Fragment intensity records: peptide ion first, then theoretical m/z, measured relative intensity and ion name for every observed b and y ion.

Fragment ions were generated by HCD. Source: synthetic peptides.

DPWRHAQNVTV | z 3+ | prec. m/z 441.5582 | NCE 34
110.071 = 0.05 = imm H
118.086 = 0.32 = y_1
213.087 = 0.07 = b_2
219.134 = 0.13 = y_2
346.667 = 0.05 = b_5^2+
382.185 = 0.05 = b_6^2+
446.215 = 0.57 = b_7^2+
503.236 = 1.00 = b_8^2+
552.770 = 0.11 = b_9^2+
555.267 = 0.03 = b_4
603.294 = 0.01 = b_10^2+
692.326 = 0.05 = b_5
763.363 = 0.06 = b_6
891.422 = 0.03 = b_7
1005.465 = 0.03 = b_8

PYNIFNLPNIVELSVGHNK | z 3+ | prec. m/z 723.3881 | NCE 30
147.113 = 0.19 = y_1
261.123 = 0.36 = b_2
261.156 = 0.22 = y_2
375.166 = 0.54 = b_3
398.215 = 0.15 = y_3
455.236 = 0.38 = y_4
488.250 = 0.26 = b_4
491.769 = 0.12 = y_9^2+
548.311 = 0.09 = y_10^2+
554.305 = 0.29 = y_5
635.319 = 0.20 = b_5
641.337 = 0.60 = y_6
653.859 = 0.60 = y_12^2+
710.401 = 0.20 = y_13^2+
749.362 = 0.31 = b_6
754.421 = 0.47 = y_7
840.957 = 0.23 = y_15^2+
862.446 = 0.68 = b_7
883.463 = 1.00 = y_8
954.504 = 0.24 = b_17^2+
954.521 = 0.24 = y_17^2+
982.532 = 0.72 = y_9
1073.542 = 0.37 = b_9
1186.625 = 0.17 = b_10
1306.711 = 0.52 = y_12

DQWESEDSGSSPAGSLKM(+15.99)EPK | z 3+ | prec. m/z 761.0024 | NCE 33
147.113 = 0.27 = y_1
244.093 = 1.00 = b_2
244.166 = 0.42 = y_2
373.208 = 0.12 = y_3
430.172 = 0.20 = b_3
537.287 = 0.39 = y_10^2+
580.803 = 0.11 = y_11^2+
652.829 = 0.20 = y_13^2+
696.345 = 0.30 = y_14^2+
753.859 = 0.30 = y_15^2+
861.896 = 0.31 = y_17^2+
905.476 = 0.22 = y_8
926.417 = 0.15 = y_18^2+
1019.421 = 0.16 = b_19^2+
1073.566 = 0.42 = y_10